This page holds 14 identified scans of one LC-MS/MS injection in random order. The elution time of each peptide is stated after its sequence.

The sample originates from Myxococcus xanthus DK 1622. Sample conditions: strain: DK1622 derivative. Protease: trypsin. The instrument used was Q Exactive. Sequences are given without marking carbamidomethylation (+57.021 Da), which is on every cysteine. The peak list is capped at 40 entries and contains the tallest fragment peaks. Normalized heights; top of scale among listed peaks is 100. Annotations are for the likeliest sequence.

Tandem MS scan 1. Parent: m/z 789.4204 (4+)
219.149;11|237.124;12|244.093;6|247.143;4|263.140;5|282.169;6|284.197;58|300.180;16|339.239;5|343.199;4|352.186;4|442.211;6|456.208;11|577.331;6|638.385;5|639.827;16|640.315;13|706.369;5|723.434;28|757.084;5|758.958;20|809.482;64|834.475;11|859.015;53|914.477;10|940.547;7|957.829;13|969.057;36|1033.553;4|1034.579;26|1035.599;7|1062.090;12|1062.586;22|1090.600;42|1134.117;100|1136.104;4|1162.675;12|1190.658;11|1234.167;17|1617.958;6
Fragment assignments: y5 577.331, y6 706.369, y7 834.475, y9 1034.579, y10 1162.675, y11(2+) 638.385, y13(2+) 723.434, y14(2+) 758.958, y15 1617.958, y15(2+) 809.482, y16(2+) 859.015, y17(2+) 940.547, y18(2+) 969.057, y20(2+) 1062.090, y21(2+) 1090.600, y22(2+) 1134.117, y23(2+) 1190.658, y24(2+) 1234.167, y28(3+) 957.829, b3 284.197, internal GGE 244.093, internal YV 263.140, internal TAGL 343.199, y20(2+) M+1 1062.586
Leading candidate: VLAMDGTSISGGEGYVTAGLLKSLKETLTSR
Conf.: 99%
Alternatives: none found
Elution time: 65.8 minutes

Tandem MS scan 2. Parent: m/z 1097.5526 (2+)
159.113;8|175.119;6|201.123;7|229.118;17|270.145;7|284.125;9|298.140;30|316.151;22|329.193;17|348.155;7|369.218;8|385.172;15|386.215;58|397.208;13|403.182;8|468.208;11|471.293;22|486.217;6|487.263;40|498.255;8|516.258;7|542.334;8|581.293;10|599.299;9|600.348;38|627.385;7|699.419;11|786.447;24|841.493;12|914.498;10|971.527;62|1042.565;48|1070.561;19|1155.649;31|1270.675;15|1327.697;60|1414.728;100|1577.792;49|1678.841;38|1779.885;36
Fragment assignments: y1 175.119, y3 329.193, y4 386.215, y5 487.263, y6 600.348, y7 699.419, y8 786.447, y9 914.498, y10 971.527, y11 1042.565, y12 1155.649, y13 1270.675, y14 1327.697, y15 1414.728, y16 1577.792, y17 1678.841, y18 1779.885, b2 229.118, b3 316.151, b3-H2O 298.140, b4-H2O 397.208, b5-H2O 498.255, b6-H2O 599.299, a2 201.123, internal DSVT 403.182
Leading candidate: IDSVTTYSGDLAGQSVLTGPGR
Conf.: 99%
Alternatives: none found
Elution time: 40.4 minutes

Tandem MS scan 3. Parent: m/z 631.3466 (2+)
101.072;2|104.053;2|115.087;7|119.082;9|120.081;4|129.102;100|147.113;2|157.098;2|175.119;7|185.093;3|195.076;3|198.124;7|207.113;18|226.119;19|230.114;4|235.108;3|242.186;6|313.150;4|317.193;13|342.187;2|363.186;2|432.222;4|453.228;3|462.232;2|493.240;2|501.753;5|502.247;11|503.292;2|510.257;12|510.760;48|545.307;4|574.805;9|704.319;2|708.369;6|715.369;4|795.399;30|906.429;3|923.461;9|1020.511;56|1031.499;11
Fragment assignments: y1 175.119, y3 317.193, y4 432.222, y5 545.307, y6 708.369, y7 795.399, y8 923.461, y8(2+) 462.232, y9 1020.511, y9(2+) 510.760, y10(2+) 574.805, b2 242.186, y8-NH3 906.429, y8-H2O(2+) 453.228, y9-H2O(2+) 501.753, y9-NH3(2+) 502.247, internal PQ-CO 198.124, internal PQ 226.119, internal PQS 313.150, imm Q 101.072
Leading candidate: IKPQSYLDAAR
Conf.: 99%
Alternatives: none found
Elution time: 20.7 minutes

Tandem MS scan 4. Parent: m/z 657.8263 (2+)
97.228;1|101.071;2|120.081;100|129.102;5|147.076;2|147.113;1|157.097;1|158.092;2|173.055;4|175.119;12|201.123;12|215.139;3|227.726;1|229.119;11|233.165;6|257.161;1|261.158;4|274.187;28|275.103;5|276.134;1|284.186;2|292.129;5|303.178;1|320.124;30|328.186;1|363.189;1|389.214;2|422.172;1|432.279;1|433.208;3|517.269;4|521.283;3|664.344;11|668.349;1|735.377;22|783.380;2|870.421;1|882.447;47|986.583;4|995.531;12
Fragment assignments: y1 175.119, y2 274.187, y3 389.214, y4 517.269, y5 664.344, y6 735.377, y7 882.447, y8 995.531, b2 173.055, b3 320.124, b4 433.208, y1-NH3 158.092, y2-NH3 257.161, a3 292.129, internal FI-CO 233.165, internal FI 261.158, internal FQ 276.134, imm Q 101.071, imm F 120.081
Leading candidate: DGFIFAFQDVR
Conf.: 99%
Alternatives: none found
Elution time: 59.1 minutes

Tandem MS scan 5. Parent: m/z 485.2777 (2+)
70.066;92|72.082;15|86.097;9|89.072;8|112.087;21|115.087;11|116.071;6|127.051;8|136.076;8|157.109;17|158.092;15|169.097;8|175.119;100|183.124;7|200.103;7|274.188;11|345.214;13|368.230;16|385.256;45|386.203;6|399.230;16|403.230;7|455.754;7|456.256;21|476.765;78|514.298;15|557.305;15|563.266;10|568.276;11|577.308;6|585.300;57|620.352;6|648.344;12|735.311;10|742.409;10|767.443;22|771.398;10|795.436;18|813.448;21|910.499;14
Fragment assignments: y1 175.119, y3 385.256, y4 514.298, y6 742.409, y7 813.448, b4 456.256, b5 585.300, b7 795.436, y1-H2O 157.109, y1-NH3 158.092, y3-NH3 368.230, b5-NH3 568.276, a5 557.305, a7 767.443, precursor-NH3(2+) 476.765, imm P 70.066, imm V 72.082, imm L/I 86.097, imm R-NH3 112.087
Leading candidate: RAVEEPLR
Conf.: 99%
Alternatives: none found
Elution time: 8.4 minutes

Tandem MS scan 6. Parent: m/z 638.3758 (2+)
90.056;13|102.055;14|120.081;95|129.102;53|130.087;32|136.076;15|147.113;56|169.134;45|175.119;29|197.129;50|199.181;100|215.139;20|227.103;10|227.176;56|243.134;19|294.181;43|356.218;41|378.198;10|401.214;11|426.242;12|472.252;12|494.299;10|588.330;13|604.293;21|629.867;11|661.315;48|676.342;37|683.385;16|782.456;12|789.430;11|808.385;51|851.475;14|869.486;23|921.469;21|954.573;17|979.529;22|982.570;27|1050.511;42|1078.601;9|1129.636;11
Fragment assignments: y1 147.113, y2 294.181, y4 494.299, b6 683.385, b7 782.456, b8 869.486, b9 982.570, b10 1129.636, y1-H2O 129.102, y1-NH3 130.087, b8-H2O 851.475, b8-H2O(2+) 426.242, a9 954.573, precursor-NH3(2+) 629.867, imm F 120.081
Leading candidate: QRLDVAVSLFK
Conf.: 99%
Alternatives: none found
Apparently also in the isolation window: IIEIFGPESSGK (2+, m/z 638.84): b2 227.176, b3 356.218, y4 378.198, y6 604.293, y7 661.315, y8 808.385, y9 921.469, y10 1050.511
Elution time: 40.7 minutes

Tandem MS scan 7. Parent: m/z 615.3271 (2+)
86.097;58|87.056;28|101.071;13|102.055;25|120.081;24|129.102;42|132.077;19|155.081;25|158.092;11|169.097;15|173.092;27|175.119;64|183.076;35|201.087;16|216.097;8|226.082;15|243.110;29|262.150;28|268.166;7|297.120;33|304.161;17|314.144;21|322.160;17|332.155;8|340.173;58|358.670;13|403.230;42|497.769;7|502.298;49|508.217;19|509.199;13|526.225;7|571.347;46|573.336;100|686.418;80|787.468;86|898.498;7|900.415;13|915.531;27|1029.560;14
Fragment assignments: y1 175.119, y2 304.161, y3 403.230, y4 502.298, y5 573.336, y6 686.418, y7 787.468, y8 915.531, y9 1029.560, b2 201.087, y1-NH3 158.092, y8-NH3 898.498, b2-H2O 183.076, b3-H2O 297.120, b5-H2O 526.225, a1 102.055, a2 173.092, internal NQ 243.110, internal ANQ 314.144, imm L/I 86.097, imm N 87.056, imm Q 101.071
Leading candidate: EANQTLAVVER
Conf.: 99%
Alternatives: none found
Elution time: 21.9 minutes

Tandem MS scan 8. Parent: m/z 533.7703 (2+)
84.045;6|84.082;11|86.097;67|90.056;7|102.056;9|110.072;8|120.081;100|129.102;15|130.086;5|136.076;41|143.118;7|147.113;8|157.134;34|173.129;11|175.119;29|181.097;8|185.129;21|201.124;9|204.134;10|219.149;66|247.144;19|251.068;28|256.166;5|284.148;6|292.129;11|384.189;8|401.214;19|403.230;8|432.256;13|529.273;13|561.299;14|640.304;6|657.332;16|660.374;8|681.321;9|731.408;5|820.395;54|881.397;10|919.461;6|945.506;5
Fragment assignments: y1 175.119, y3 401.214, y4 529.273, y5 657.332, y6 820.395, y7 919.461, b2 247.144, y3-NH3 384.189, y5-NH3 640.304, a2 219.149, internal YQ 292.129, imm E-H2O 84.045, imm E 102.056, imm F 120.081, imm Y 136.076
Leading candidate: FVYQQPER
Conf.: 99%
Alternatives: none found
Apparently also in the isolation window: ISPNNKDVAVESVAR (3+, m/z 533.62): b2 201.124, y4 432.256, y5 561.299, y7 731.408, y9 945.506
Elution time: 15.8 minutes

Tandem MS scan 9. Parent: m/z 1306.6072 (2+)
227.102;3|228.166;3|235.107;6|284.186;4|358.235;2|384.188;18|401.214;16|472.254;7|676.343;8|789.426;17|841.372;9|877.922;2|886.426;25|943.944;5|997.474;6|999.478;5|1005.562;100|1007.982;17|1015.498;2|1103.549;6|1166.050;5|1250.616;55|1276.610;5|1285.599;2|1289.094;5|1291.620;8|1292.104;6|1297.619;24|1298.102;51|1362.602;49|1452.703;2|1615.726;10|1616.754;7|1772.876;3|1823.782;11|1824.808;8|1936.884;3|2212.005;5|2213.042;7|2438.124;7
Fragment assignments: y3 401.214, y4 472.254, y6 676.343, y7 789.426, y10 1103.549, y11 1250.616, y14 1615.726, y15(2+) 886.426, y16(2+) 943.944, y17(2+) 1007.982, b2 235.107, b7 841.372, b8 997.474, b11 1362.602, b15 1823.782, b16 1936.884, b19 2212.005, b21 2438.124, y3-NH3 384.188, y9-NH3 1015.498, y15-NH3(2+) 877.922, y17-NH3(2+) 999.478, y19-H2O 2213.042, precursor-H2O(2+) 1297.619, precursor-NH3(2+) 1298.102, internal PE 227.102
Leading candidate: SFFSEKDRYSDFANEIGFAPER
Conf.: 99%
Alternatives: none found
Elution time: 45.7 minutes

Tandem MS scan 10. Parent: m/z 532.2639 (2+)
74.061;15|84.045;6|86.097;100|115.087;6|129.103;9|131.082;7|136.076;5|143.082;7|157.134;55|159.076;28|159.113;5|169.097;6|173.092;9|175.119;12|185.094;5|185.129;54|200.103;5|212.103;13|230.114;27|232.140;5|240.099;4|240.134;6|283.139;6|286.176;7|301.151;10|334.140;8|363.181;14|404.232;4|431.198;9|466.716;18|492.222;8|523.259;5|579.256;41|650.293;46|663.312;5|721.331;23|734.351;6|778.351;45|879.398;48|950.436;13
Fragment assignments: y1 175.119, y2 232.140, y3 363.181, y4 492.222, y5 579.256, y6 650.293, y7 721.331, y8 778.351, y9 879.398, y10 950.436, b2 185.129, b3 286.176, y9-H2O(2+) 431.198, y10-H2O(2+) 466.716, a2 157.134, precursor-H2O(2+) 523.259, internal AA-CO 115.087, internal TG-CO 131.082, internal AA 143.082, internal TG 159.076, internal AT 173.092, internal GAA 200.103, internal ATG-H2O 212.103, internal ATG 230.114, internal ATGA 301.151, imm T 74.061, imm E-H2O 84.045, imm L/I 86.097
Leading candidate: LATGAASEMGR
Conf.: 99%
Alternatives: none found
Elution time: 11.9 minutes

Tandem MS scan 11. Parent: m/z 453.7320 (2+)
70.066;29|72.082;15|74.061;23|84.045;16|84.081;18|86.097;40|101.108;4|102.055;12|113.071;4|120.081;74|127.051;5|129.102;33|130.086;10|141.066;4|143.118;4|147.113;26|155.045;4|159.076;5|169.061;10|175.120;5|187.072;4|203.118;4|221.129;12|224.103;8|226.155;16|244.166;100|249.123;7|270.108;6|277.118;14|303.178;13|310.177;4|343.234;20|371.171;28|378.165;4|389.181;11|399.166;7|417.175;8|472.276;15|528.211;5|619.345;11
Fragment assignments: y1 147.113, y2 244.166, y3 343.234, y4 472.276, y5 619.345, y5(2+) 310.177, b2 187.072, y1-H2O 129.102, y1-NH3 130.086, y2-H2O 226.155, b2-H2O 169.061, b3-H2O 270.108, b4-H2O 417.175, a1 102.055, a2 159.076, internal TF-CO 221.129, internal TF 249.123, internal FE 277.118, internal TFE 378.165, imm P 70.066, imm V 72.082, imm T 74.061, imm E-H2O 84.045, imm K-NH3 84.081, imm K 101.108, imm F 120.081
Leading candidate: EGTFEVPK
Conf.: 99%
Alternatives: none found
Elution time: 21.5 minutes

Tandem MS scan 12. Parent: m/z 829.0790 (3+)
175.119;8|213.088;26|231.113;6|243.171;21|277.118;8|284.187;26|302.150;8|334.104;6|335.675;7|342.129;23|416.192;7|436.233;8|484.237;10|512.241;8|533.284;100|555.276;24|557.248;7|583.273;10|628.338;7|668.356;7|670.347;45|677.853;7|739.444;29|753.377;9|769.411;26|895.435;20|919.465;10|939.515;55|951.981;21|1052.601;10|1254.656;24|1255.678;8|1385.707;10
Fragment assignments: y1 175.119, y4 436.233, y5 533.284, y6 670.347, y6(2+) 335.675, y7 769.411, y9 939.515, y10 1052.601, y12 1254.656, y13 1385.707, y17(2+) 895.435, y18(2+) 951.981, b6 583.273, b8 753.377, a6 555.276, internal PD 213.088, internal FE 277.118, internal PGF 302.150, internal PDE 342.129
Leading candidate: APDEGLLGAFEMSDIGLVHPGFGR
Conf.: 99%
Alternatives: none found
Elution time: 66.6 minutes

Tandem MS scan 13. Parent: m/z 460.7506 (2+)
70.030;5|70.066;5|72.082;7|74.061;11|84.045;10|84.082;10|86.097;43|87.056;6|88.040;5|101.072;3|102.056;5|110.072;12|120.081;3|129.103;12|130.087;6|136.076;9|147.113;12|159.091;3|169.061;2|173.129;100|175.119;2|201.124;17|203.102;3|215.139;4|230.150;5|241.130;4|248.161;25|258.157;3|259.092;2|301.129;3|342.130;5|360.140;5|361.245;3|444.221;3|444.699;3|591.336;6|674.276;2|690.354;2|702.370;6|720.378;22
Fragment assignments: y1 147.113, y2 248.161, y3 361.245, y5 591.336, y6 720.378, b2 201.124, y1-H2O 129.103, y1-NH3 130.087, y2-H2O 230.150, y6-H2O 702.370, a2 173.129, internal TI 215.139, internal EE 259.092, internal EET-H2O 342.130, internal EET 360.140, imm T 74.061, imm E-H2O 84.045, imm K-NH3 84.082, imm L/I 86.097, imm E 102.056
Leading candidate: SLEETITK
Conf.: 99%
Alternatives: none found
Elution time: 16.5 minutes

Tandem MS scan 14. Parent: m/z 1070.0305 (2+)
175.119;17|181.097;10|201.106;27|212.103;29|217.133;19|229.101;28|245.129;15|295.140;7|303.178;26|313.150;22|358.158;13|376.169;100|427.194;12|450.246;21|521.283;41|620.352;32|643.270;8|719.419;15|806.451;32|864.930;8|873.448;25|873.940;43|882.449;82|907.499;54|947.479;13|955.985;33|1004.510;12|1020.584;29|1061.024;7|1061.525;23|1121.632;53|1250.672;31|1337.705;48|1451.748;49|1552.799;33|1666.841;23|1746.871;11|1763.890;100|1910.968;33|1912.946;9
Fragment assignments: y1 175.119, y3 303.178, y4 450.246, y5 521.283, y6 620.352, y7 719.419, y8 806.451, y9 907.499, y10 1020.584, y11 1121.632, y12 1250.672, y13 1337.705, y14 1451.748, y15 1552.799, y16 1666.841, y17 1763.890, y17(2+) 882.449, y18 1910.968, y18(2+) 955.985, y19(2+) 1004.510, b2 229.101, b3 376.169, y17-NH3 1746.871, y17-H2O(2+) 873.448, y17-NH3(2+) 873.940, y18-NH3(2+) 947.479, b3-H2O 358.158, a2 201.106, precursor-H2O(2+) 1061.024, precursor-NH3(2+) 1061.525, internal PN 212.103, internal PF-CO 217.133, internal PF 245.129, internal PNT-H2O 295.140, internal PNT 313.150, internal PNTN 427.194, internal PNTNSE 643.270
Leading candidate: MPFPNTNSETLTSVVAFGAR
Conf.: 99%
Alternatives: none found
Elution time: 56.8 minutes